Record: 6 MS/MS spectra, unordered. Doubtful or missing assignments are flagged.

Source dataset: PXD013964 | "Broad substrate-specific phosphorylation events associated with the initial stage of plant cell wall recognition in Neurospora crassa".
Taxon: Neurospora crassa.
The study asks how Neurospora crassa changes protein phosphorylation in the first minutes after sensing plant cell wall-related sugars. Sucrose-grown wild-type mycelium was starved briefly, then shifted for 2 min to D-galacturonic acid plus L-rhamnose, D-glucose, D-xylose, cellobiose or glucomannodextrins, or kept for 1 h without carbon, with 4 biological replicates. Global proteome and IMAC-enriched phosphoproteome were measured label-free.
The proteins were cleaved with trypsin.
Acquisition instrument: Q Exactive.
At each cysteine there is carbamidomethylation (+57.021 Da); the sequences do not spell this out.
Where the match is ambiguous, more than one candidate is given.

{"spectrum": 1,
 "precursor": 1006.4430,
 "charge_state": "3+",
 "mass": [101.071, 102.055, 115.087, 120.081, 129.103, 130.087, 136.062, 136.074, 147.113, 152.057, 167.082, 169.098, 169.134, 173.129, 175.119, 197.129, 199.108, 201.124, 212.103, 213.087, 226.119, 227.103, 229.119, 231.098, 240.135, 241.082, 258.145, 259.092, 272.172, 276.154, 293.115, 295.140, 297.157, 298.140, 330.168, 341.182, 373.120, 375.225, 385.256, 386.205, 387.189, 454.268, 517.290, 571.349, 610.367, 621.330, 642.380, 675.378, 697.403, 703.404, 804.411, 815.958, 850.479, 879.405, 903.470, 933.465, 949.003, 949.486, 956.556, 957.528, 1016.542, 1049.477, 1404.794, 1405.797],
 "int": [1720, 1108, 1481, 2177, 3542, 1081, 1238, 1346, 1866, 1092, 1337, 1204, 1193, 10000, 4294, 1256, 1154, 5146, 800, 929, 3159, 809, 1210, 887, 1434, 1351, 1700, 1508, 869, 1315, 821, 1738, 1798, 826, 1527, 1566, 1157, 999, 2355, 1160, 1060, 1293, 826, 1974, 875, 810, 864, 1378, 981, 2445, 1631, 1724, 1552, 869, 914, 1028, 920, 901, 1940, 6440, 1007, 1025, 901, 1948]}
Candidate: TPAAIYCSGQIPCDS(ph)EGNLVEGTIQEK, 90%
Mods: phosphorylation on S15
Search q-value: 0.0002
Taxon: Neurospora crassa
Residues whose order the peaks leave open: T1-P2, Y6-Q10, I11-N18, G22-T23, I24-Q25
Fragment assignments: {"y1+": 147.11, "y2+": 276.15, "y4+": 517.29, "y6+": 675.38, "y7+": 804.41, "y8+": 903.47, "y9+": 1016.54, "b2+": 199.11, "b4+": 341.18, "b5+": 454.27, "b10+": 1049.48, "y1-H2O+": 129.10, "y1-NH3+": 130.09, "y2-H2O+": 258.15, "y3-H2O+": 386.21, "y3-NH3+": 387.19, "y16-H3PO4++": 879.41, "Imm-Q": 101.07, "Imm-E": 102.06, "Imm-Y": 136.07}

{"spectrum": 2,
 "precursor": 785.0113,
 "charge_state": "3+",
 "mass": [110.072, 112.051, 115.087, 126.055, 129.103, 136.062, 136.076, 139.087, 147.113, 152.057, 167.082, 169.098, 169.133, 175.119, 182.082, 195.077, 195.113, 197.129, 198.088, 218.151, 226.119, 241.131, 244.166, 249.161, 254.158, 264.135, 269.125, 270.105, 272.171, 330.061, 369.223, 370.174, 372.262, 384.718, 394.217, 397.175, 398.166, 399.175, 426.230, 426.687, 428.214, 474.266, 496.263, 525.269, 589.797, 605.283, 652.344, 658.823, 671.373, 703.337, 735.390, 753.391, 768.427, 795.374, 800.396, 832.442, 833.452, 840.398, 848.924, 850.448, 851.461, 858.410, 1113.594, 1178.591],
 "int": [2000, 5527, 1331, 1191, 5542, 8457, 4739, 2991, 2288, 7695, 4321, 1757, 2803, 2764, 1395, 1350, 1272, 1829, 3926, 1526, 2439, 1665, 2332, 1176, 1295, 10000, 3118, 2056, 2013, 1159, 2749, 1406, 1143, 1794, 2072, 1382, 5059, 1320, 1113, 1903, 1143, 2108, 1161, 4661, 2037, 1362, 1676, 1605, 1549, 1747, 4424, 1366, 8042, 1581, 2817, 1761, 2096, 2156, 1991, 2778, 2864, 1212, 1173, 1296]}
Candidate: IYS(ph)PPPVSSS(ph)PQLHNDTTPR, 35%; alternatively IYS(ph)PPPVS(ph)SSPQLHNDTTPR, 20%; alternatively IYS(ph)PPPVSS(ph)SPQLHNDTTPR, 15%; alternatively IYSPPPVS(ph)SS(ph)PQLHNDTTPR, 5%
Fragment assignments (first sequence): {"y1+": 175.12, "y2+": 272.17, "y4+": 474.27, "y6+": 703.34, "y7+": 840.40, "y10+": 1178.59, "y10++": 589.80, "a2+": 249.16, "Imm-H": 110.07, "Imm-Y": 136.08}

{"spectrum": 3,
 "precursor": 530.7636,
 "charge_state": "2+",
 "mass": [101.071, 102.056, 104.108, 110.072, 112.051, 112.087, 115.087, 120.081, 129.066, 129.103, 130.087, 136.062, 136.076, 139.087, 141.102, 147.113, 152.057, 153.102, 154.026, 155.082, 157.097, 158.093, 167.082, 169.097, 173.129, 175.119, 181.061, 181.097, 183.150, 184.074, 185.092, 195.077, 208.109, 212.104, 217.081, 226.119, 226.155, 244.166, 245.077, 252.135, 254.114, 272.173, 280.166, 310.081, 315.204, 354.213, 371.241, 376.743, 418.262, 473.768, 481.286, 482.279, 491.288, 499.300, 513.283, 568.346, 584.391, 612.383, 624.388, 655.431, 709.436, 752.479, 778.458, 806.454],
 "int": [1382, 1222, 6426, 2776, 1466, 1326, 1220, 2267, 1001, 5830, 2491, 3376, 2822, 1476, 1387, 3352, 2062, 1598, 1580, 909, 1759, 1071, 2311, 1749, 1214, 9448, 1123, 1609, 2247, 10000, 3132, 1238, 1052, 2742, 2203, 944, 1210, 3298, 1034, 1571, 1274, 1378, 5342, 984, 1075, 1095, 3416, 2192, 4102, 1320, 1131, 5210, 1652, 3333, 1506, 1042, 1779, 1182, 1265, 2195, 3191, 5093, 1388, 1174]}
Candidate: SPS(ph)PLQPVR, 90%; alternatively S(ph)PSPLQPVR, 5%
Mods: phosphorylation on S3
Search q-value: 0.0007
Taxon: Neurospora crassa
Residues whose order the peaks leave open: S1-P2, P7-V8
Fragment assignments (first sequence): {"y1+": 175.12, "y3+": 371.24, "y4+": 499.30, "y5+": 612.38, "y6+": 709.44, "b2+": 185.09, "y1-NH3+": 158.09, "y3-NH3+": 354.21, "y4-H2O+": 481.29, "y7-H3PO4+": 778.46, "b2-H2O+": 167.08, "b3-H3PO4+": 254.11, "a2+": 157.10, "Imm-Q": 101.07, "Imm-R-NH3": 112.09}

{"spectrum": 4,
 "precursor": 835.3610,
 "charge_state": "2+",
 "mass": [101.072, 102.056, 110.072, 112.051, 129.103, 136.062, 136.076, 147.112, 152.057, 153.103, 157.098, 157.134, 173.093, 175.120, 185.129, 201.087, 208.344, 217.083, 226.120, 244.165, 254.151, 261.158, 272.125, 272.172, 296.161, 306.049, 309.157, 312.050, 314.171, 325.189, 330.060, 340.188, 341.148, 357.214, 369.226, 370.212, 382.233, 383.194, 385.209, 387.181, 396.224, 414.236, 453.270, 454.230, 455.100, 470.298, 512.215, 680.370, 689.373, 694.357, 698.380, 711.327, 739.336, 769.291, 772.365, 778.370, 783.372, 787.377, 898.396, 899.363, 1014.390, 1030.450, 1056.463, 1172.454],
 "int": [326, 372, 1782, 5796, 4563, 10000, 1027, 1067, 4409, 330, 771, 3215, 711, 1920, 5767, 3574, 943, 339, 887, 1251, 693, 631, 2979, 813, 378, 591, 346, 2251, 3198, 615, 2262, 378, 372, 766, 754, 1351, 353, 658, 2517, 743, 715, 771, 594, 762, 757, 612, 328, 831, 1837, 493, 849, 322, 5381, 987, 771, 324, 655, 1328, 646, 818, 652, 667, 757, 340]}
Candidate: KTGS(ph)VDGYAYTDANK, 35%; alternatively KTGSVDGY(ph)AYTDANK, 15%; alternatively KT(ph)GSVDGYAYTDANK, 10%
Fragment assignments (first sequence): {"y1+": 147.11, "y2+": 261.16, "y6+": 711.33, "y1-H2O+": 129.10, "Imm-Y": 136.08}

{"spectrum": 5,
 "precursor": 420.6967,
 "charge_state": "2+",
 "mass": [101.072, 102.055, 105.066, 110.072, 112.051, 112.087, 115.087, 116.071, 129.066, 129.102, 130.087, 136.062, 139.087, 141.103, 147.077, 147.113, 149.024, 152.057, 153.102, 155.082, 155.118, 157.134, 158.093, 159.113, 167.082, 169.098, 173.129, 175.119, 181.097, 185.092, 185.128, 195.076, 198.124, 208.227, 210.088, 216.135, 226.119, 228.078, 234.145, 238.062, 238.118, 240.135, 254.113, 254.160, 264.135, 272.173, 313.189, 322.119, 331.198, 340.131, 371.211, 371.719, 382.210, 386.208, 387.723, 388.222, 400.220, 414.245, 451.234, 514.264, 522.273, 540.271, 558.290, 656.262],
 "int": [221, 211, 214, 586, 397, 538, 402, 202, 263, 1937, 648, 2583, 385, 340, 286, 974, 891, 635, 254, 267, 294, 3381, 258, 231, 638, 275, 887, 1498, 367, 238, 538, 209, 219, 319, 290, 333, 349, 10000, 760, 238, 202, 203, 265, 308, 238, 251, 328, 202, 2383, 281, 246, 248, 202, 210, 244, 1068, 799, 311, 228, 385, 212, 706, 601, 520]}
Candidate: ALGTS(ph)PSK, 95%
Mods: phosphorylation on S5
Taxon: Neurospora crassa
Residues whose order the peaks leave open: A1-L2, G3-S5
Fragment assignments: {"y1+": 147.11, "y2+": 234.15, "y3+": 331.20, "y6+": 656.26, "b2+": 185.13, "y1-H2O+": 129.10, "y1-NH3+": 130.09, "y2-H2O+": 216.14, "y3-H2O+": 313.19, "y4-H3PO4+": 400.22, "y6-H3PO4+": 558.29, "a2+": 157.13}

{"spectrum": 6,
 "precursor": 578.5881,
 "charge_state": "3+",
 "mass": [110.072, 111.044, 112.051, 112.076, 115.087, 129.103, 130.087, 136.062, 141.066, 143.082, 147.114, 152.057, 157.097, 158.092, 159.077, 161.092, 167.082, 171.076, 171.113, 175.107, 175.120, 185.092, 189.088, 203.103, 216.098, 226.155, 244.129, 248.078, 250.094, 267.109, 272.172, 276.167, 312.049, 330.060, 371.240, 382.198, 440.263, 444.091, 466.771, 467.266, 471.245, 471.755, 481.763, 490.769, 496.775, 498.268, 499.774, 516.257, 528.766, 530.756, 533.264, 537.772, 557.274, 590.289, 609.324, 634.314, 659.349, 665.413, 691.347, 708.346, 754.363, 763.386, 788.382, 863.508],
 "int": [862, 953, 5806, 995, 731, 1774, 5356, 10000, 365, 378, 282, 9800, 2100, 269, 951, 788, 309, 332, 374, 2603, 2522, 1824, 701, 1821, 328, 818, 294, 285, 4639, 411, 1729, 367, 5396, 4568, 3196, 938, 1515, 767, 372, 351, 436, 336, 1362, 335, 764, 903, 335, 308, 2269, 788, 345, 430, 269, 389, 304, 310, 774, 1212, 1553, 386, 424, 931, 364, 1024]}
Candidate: TTTSNTS(ph)PTPKS(ph)PVR, 55%; alternatively TTTS(ph)NTSPTPKS(ph)PVR, 15%; alternatively TTTSNT(ph)SPTPKS(ph)PVR, 5%; alternatively TTT(ph)SNTSPTPKS(ph)PVR, 5%
Taxon: Neurospora crassa
Fragment assignments (first sequence): {"y1+": 175.12, "y3+": 371.24, "y6+": 763.39, "y6++": 382.20, "b2+": 203.10, "y1-NH3+": 158.09, "y4-H3PO4+": 440.26, "y6-H3PO4+": 665.41, "y8-H3PO4+": 863.51, "b2-H2O+": 185.09, "a2+": 175.11}